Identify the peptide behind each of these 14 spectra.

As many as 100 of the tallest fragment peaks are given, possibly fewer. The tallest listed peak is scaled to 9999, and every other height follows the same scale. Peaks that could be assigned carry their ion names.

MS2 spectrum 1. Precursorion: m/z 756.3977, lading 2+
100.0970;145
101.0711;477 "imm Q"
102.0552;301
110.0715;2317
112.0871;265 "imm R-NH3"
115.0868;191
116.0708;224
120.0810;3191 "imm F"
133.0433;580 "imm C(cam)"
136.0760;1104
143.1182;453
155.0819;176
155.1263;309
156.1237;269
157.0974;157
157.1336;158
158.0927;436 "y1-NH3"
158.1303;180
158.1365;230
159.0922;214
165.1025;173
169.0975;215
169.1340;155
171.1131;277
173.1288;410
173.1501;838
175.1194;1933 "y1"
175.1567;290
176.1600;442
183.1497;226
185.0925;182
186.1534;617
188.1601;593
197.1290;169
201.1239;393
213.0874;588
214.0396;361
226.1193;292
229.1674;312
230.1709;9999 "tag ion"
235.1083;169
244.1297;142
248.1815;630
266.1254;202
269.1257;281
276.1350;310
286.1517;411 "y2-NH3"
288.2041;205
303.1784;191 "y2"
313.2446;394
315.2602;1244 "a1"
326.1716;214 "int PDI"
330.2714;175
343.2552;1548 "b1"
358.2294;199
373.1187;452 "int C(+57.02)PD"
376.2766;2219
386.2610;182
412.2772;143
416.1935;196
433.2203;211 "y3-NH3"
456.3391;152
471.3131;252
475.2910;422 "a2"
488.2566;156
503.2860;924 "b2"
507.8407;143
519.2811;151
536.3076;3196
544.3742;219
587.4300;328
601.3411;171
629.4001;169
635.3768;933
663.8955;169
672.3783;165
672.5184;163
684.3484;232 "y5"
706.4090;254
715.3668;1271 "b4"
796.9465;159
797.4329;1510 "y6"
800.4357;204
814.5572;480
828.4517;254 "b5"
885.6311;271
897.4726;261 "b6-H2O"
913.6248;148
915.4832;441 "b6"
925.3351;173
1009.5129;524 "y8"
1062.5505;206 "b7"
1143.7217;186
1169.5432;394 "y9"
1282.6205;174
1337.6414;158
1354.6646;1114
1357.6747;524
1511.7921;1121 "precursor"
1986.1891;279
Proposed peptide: (+229.16)-LC(+57.02)PDISFFQR (very high)
Formula: C66[13C]4H107N16[15N]O18S | Error: +0.2 ppm | Explained intensity: 50% | Order not fixed by the main ion series: P3-D4

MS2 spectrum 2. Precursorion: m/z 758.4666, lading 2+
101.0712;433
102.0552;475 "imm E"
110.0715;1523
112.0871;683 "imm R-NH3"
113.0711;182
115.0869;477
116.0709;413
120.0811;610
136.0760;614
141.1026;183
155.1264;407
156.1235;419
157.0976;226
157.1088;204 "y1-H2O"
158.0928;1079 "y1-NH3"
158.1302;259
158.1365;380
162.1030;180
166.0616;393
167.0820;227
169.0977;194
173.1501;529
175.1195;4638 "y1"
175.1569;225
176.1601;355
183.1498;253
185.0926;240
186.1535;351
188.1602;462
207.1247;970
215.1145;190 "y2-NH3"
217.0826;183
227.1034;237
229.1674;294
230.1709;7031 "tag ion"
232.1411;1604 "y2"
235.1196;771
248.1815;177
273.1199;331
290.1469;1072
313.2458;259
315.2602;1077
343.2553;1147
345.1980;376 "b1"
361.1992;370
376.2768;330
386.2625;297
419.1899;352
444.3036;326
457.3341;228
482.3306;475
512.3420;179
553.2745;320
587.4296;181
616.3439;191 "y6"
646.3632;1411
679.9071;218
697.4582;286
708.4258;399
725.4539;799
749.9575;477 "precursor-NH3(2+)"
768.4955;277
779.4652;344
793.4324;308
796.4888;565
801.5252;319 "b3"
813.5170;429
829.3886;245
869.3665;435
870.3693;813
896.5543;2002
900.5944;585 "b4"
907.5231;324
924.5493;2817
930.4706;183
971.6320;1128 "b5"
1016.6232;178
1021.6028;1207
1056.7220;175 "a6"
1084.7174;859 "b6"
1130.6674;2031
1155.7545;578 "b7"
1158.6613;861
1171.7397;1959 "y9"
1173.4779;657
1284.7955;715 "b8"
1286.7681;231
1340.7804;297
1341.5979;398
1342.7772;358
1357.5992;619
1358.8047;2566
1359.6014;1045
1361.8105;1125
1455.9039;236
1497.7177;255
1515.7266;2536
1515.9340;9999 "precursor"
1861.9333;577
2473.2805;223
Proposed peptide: (+229.16)-DK(+229.16)VVALAEGR (very high)
Formula: C61[13C]8H120N16[15N]2O19 | Error: +0.0 ppm | Explained intensity: 42% | Order not fixed by the main ion series: K2-V3

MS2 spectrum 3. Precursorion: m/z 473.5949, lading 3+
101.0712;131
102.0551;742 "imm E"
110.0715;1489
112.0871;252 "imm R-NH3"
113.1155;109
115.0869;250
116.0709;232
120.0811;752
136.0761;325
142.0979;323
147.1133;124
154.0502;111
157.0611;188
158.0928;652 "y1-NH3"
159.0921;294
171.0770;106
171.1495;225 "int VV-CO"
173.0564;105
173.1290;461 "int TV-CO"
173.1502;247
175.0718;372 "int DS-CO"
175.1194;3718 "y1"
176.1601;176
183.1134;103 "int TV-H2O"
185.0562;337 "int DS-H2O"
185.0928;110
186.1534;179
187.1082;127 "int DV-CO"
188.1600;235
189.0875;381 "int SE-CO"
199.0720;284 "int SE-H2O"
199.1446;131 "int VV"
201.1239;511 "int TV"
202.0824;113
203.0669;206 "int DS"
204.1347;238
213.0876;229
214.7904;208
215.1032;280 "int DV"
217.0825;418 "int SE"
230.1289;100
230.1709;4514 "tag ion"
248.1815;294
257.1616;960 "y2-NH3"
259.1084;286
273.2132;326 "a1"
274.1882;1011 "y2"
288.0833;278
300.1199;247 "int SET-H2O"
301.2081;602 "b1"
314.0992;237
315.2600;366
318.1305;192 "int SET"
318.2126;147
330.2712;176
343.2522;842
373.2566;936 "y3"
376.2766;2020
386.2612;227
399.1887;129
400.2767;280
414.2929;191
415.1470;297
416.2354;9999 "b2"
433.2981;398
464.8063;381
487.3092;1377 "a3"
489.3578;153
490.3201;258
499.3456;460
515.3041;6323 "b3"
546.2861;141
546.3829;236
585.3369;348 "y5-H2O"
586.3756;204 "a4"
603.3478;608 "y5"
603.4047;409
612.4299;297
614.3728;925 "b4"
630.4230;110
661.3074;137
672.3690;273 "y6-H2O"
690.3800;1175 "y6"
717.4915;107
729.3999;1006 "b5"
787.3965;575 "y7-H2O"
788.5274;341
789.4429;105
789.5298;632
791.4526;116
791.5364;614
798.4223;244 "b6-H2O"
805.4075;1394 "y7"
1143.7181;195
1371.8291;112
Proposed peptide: (+229.16)-ADVVDSETVVR (very high)
Formula: C57[13C]4H104N15[15N]O22 | Error: +0.9 ppm | Explained intensity: 71% | Order not fixed by the main ion series: E7-T8

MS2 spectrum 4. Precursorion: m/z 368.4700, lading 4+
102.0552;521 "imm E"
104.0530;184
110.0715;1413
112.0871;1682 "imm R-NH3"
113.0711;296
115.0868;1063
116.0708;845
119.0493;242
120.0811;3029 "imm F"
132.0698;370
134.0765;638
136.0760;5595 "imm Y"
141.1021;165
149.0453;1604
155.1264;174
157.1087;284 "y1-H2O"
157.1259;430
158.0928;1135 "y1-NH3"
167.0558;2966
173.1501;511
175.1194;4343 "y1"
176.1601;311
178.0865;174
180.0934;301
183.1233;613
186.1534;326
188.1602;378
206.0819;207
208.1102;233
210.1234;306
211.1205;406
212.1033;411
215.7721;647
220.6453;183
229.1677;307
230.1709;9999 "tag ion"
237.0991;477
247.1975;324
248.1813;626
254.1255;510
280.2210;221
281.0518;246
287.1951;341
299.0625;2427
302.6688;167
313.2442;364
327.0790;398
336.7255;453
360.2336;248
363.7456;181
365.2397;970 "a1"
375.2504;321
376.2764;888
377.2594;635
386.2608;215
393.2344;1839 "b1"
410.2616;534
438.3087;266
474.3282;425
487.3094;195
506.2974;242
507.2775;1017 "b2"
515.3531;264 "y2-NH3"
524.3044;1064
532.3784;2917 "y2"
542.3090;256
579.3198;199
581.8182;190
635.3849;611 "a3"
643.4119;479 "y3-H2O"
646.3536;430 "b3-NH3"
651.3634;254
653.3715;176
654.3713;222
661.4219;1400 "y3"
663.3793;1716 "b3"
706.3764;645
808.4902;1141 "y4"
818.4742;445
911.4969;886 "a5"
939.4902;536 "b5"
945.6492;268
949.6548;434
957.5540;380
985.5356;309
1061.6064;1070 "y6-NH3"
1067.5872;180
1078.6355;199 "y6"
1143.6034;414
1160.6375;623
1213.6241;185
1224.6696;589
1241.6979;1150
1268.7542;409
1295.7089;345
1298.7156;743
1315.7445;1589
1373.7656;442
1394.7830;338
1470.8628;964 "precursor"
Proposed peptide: (+229.16)-YNRFEK(+229.16)R (very high)
Formula: C61[13C]8H109N17[15N]2O16 | Error: +0.0 ppm | Explained intensity: 53% | Order not fixed by the main ion series: none

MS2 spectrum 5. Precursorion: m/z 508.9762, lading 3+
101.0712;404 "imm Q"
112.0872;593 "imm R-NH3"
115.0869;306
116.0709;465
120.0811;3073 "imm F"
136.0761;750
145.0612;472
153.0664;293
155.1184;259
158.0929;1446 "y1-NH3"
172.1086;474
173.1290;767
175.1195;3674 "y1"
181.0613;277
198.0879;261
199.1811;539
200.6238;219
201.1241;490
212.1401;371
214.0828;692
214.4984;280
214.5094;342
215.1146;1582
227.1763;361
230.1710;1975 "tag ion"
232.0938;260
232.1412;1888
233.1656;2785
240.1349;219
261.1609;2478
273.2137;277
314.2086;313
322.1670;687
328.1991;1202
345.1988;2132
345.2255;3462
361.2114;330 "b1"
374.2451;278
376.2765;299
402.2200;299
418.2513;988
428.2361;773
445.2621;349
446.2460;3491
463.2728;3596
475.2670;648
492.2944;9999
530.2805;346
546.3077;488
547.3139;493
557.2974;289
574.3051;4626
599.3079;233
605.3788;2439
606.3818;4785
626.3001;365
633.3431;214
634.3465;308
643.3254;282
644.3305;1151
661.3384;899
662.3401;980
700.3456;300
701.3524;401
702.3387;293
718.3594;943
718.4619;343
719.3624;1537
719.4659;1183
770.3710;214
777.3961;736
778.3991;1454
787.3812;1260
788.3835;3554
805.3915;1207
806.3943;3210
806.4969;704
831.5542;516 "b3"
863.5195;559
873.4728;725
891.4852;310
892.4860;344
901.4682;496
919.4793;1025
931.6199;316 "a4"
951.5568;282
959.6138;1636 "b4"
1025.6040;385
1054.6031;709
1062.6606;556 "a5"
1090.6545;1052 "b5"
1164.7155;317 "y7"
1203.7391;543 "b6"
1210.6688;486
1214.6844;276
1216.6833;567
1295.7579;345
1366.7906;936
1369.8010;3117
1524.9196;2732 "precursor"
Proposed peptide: (+229.16)-MLK(+229.16)QMLFR (high)
Formula: C64[13C]8H123N15[15N]2O14S2 | Error: -1.2 ppm | Explained intensity: 17% | Order not fixed by the main ion series: L2-K3

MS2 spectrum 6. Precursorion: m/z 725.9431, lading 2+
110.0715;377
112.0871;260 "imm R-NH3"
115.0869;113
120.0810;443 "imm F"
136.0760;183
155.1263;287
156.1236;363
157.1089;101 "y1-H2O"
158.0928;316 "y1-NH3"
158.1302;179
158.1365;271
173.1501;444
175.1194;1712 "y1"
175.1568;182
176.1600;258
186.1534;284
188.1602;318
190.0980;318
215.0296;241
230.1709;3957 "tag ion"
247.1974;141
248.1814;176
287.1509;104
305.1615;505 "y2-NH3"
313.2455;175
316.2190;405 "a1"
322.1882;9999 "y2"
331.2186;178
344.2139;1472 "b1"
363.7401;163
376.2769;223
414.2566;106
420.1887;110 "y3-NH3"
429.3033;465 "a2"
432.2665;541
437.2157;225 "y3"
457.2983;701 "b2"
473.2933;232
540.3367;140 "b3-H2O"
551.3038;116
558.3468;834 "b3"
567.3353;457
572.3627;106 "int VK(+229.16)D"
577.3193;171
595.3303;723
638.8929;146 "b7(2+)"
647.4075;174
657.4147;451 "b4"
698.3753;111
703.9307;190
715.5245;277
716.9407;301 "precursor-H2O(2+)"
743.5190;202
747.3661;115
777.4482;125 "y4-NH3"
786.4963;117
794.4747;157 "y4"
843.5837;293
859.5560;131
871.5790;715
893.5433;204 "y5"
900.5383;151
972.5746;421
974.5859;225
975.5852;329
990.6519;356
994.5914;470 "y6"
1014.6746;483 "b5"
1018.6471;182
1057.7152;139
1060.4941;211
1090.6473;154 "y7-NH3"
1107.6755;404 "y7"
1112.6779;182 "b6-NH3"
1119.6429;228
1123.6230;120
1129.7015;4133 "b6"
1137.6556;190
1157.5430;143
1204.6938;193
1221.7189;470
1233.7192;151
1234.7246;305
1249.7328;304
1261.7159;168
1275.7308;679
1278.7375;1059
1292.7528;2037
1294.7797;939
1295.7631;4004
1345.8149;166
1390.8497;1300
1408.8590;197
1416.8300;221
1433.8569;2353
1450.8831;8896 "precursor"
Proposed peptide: (+229.16)-NLTVK(+229.16)DFR (very high)
Formula: C60[13C]8H113N15[15N]2O17 | Error: +0.5 ppm | Explained intensity: 58% | Order not fixed by the main ion series: none

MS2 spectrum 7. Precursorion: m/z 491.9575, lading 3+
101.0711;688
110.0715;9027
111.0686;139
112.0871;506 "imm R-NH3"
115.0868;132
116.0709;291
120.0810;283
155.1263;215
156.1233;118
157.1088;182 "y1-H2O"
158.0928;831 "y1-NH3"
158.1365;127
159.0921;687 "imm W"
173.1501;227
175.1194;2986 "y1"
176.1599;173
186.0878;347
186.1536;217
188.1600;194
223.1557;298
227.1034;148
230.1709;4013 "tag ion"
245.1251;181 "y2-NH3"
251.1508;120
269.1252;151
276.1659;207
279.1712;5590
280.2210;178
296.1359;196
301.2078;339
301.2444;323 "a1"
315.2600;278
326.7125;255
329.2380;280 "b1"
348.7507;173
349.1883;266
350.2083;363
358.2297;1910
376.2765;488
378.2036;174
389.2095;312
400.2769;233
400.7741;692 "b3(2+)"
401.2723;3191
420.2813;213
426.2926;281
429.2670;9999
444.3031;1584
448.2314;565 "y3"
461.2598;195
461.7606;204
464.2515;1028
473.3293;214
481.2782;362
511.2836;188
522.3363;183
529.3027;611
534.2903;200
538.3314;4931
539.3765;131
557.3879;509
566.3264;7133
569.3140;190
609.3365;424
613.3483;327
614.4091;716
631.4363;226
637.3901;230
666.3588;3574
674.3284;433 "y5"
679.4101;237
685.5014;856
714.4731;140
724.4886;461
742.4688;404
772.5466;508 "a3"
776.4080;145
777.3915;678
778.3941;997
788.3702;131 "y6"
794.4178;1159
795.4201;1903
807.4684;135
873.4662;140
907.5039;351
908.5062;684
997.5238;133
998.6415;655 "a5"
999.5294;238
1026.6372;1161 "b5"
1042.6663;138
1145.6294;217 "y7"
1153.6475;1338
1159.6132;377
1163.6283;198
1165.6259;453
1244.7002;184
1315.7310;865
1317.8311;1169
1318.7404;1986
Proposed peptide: (+229.16)-VK(+229.16)NPEWSR (high)
Formula: C61[13C]8H110N16[15N]2O17 | Error: +0.1 ppm | Explained intensity: 16% | Order not fixed by the main ion series: P4-E5, W6-S7

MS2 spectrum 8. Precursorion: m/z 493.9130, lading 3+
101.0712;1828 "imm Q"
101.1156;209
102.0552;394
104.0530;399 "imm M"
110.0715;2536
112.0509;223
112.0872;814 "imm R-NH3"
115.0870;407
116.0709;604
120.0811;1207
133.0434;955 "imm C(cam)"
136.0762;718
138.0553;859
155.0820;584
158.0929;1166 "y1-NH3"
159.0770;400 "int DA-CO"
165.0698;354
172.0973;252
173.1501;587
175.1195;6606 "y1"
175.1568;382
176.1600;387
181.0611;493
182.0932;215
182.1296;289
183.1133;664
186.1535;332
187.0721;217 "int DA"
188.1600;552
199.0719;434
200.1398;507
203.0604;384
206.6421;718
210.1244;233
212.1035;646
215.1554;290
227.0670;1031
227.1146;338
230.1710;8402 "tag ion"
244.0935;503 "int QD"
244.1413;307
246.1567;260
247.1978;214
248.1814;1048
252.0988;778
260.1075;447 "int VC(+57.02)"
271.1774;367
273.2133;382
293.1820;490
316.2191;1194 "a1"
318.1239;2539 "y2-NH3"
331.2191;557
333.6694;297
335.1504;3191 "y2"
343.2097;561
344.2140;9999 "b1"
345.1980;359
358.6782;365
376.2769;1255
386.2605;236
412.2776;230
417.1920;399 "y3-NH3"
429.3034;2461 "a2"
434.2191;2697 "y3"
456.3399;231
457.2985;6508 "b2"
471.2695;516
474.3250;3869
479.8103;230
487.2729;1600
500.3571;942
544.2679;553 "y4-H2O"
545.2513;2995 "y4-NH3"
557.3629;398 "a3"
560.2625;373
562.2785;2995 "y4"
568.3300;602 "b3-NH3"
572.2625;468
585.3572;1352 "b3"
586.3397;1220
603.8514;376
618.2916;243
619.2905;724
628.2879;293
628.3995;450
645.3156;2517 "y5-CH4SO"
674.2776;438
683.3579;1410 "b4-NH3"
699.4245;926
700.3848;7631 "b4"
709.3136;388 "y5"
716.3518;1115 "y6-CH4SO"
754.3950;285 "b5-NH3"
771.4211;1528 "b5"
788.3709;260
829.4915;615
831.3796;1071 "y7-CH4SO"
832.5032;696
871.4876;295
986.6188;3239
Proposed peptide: (+229.16)-NLQDAM(+15.99)QVC(+57.02)R (very high)
Formula: C56[13C]4H103N18[15N]O20S2 | Error: -0.1 ppm | Explained intensity: 64% | Order not fixed by the main ion series: none

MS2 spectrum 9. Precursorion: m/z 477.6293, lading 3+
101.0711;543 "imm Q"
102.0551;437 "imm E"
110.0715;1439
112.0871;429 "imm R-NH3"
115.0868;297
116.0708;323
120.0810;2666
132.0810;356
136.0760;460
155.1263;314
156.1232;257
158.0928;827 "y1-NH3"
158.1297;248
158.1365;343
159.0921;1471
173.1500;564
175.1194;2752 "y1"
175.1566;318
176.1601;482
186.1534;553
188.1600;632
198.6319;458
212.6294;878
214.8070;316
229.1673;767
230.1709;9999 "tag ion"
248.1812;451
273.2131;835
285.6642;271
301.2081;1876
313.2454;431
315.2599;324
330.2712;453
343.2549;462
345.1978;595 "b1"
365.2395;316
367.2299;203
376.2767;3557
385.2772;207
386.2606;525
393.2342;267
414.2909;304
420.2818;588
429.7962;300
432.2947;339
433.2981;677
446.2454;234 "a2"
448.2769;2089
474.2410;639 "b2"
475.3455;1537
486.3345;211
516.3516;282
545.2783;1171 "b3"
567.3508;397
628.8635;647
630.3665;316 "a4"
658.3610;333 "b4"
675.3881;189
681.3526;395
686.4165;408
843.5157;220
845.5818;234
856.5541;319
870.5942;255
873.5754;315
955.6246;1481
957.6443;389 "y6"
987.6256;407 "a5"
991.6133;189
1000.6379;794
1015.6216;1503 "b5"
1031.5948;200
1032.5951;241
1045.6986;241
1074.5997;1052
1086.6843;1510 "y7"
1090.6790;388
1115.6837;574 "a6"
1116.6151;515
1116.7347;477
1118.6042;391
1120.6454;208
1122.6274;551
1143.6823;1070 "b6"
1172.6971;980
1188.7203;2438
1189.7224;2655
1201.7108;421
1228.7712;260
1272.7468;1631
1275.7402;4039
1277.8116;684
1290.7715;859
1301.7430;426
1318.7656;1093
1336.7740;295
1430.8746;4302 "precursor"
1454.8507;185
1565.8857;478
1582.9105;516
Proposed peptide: (+229.16)-DEAIK(+229.16)QLR (high)
Formula: C57[13C]8H113N15[15N]2O18 | Error: +0.1 ppm | Explained intensity: 33% | Order not fixed by the main ion series: none

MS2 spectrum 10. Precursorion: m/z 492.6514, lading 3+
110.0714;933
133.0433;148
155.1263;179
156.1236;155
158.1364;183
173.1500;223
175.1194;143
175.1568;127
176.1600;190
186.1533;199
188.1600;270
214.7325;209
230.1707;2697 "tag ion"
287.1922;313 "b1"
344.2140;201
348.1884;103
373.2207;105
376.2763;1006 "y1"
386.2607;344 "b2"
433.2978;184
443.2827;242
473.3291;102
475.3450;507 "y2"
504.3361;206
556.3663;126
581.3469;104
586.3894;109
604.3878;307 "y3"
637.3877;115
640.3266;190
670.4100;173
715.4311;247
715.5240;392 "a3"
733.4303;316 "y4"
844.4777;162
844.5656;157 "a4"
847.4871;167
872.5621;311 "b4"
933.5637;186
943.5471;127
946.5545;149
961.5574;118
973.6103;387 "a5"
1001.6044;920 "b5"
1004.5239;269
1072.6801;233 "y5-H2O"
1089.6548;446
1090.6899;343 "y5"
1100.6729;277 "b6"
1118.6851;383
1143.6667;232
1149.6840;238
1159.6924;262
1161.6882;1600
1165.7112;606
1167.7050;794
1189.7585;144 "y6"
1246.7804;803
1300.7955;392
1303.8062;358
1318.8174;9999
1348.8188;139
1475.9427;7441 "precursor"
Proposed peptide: (+229.16)-GVK(+229.16)EEVK(+229.16) (high)
Formula: C58[13C]12H121N12[15N]3O18 | Error: -0.3 ppm | Explained intensity: 42% | Order not fixed by the main ion series: none

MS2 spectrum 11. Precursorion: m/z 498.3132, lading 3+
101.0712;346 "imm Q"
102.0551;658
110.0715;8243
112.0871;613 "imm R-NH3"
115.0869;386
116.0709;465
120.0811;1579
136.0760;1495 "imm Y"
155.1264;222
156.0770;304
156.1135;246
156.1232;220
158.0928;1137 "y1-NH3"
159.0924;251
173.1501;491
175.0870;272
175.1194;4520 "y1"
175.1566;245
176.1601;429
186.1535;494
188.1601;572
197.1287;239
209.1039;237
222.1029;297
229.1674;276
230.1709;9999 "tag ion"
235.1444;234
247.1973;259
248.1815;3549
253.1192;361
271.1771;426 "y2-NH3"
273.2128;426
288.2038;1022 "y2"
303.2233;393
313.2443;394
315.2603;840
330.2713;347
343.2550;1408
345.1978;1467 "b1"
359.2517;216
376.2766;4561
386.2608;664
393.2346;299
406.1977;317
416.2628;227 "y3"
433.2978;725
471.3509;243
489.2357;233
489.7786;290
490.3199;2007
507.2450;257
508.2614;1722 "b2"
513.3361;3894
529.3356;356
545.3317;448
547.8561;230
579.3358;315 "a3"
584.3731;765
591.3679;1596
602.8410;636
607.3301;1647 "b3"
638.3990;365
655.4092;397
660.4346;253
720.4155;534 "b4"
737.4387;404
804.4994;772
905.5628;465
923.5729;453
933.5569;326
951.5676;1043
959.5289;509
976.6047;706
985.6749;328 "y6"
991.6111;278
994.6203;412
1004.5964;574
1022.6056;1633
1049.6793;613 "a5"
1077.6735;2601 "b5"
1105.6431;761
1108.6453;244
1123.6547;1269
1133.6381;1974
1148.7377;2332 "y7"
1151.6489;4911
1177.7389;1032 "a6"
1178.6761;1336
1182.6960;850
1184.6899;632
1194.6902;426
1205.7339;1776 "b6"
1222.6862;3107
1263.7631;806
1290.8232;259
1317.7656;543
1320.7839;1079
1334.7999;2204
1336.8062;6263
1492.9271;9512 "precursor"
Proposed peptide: (+229.16)-DYVLK(+229.16)QIR (very high)
Formula: C63[13C]8H119N15[15N]2O17 | Error: -0.1 ppm | Explained intensity: 36% | Order not fixed by the main ion series: none

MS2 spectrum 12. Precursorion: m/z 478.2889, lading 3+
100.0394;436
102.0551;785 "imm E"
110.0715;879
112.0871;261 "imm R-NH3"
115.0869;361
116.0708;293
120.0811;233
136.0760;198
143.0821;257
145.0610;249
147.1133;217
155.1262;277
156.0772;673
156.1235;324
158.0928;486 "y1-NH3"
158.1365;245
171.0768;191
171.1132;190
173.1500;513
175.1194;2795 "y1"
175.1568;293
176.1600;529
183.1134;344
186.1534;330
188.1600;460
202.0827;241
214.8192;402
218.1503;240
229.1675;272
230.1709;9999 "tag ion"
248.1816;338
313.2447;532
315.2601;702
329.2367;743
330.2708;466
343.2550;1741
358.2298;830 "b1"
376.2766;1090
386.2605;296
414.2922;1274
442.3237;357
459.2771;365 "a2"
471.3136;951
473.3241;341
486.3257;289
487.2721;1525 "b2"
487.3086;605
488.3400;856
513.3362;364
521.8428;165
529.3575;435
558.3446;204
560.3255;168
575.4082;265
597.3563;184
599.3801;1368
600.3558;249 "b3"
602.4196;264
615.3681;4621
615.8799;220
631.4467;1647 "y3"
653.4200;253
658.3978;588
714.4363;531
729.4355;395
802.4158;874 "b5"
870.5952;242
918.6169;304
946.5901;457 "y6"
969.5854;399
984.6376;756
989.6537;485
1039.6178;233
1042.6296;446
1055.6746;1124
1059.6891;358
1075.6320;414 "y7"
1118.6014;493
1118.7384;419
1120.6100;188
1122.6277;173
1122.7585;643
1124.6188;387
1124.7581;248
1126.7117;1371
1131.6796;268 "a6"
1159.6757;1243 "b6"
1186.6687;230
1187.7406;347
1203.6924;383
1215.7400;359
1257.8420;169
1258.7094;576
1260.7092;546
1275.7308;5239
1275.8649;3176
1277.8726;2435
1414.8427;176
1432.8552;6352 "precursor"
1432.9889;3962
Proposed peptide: (+229.16)-QELSDK(+229.16)VR (high)
Formula: C56[13C]8H111N15[15N]2O19 | Error: -0.2 ppm | Explained intensity: 34% | Order not fixed by the main ion series: S4-D5

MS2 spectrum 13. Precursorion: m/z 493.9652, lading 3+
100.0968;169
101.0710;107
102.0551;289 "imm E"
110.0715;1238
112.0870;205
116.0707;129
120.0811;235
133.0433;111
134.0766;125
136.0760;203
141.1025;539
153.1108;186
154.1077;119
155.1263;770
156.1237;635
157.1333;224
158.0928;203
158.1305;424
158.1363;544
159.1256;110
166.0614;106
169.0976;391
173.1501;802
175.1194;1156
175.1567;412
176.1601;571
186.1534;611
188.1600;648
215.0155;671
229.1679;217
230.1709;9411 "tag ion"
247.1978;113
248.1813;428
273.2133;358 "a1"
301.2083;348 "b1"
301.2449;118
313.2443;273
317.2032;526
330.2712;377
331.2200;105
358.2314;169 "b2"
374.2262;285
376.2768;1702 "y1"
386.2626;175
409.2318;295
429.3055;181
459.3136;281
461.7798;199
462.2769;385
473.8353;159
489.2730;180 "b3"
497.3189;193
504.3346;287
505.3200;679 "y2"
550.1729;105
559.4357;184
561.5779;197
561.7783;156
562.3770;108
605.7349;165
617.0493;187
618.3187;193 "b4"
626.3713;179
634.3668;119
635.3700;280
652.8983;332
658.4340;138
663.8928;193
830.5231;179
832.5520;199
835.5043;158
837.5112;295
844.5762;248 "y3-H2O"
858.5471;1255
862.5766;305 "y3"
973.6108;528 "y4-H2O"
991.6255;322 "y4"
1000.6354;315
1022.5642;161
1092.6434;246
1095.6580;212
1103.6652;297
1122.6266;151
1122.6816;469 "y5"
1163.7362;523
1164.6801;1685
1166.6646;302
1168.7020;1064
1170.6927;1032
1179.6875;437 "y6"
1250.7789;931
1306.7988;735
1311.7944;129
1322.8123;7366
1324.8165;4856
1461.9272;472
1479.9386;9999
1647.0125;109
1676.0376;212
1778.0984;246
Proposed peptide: (+229.16)-AGMEK(+229.16)EK(+229.16) (high)
Formula: C56[13C]12H117N12[15N]3O18S | Error: +0.2 ppm | Explained intensity: 23% | Order not fixed by the main ion series: none

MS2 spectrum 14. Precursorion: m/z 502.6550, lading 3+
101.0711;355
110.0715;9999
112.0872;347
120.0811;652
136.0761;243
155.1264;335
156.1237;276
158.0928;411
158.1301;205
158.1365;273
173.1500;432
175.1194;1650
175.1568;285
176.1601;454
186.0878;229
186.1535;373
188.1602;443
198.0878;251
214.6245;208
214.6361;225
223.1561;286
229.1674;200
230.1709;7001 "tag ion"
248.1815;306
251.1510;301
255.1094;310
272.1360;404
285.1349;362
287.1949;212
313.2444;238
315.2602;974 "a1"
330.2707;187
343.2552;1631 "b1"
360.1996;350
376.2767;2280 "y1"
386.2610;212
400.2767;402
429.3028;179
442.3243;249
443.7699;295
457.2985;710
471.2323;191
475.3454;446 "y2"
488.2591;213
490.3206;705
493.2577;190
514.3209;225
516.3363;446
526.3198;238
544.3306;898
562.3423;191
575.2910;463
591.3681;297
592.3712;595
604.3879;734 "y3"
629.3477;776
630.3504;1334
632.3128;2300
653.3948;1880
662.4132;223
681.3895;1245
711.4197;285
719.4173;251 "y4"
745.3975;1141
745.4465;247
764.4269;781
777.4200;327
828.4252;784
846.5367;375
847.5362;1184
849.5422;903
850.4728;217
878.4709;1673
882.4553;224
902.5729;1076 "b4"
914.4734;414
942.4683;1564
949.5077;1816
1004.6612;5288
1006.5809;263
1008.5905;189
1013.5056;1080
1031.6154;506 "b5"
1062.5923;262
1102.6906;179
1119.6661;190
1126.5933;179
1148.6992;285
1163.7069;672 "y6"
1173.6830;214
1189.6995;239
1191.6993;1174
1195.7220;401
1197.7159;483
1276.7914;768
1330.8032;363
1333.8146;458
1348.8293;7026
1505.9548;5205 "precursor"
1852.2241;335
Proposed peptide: (+229.16)-LSK(+229.16)DEVK(+229.16) (high)
Formula: C59[13C]12H123N12[15N]3O19 | Error: -0.1 ppm | Explained intensity: 24% | Order not fixed by the main ion series: S2-K3

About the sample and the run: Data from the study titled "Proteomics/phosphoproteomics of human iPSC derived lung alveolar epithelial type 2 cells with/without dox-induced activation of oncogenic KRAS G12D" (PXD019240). The sample analysed here came from Homo sapiens. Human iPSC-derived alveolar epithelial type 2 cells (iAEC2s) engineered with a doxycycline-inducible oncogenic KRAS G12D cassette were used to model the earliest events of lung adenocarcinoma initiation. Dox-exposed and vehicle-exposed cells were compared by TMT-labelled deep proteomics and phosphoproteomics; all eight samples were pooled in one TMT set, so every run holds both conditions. The peptides result from digestion with trypsin. The measurements were made on Q Exactive HF-X. Multiply charged fragments may be listed at their singly charged m/z, since the data were charge-deconvoluted.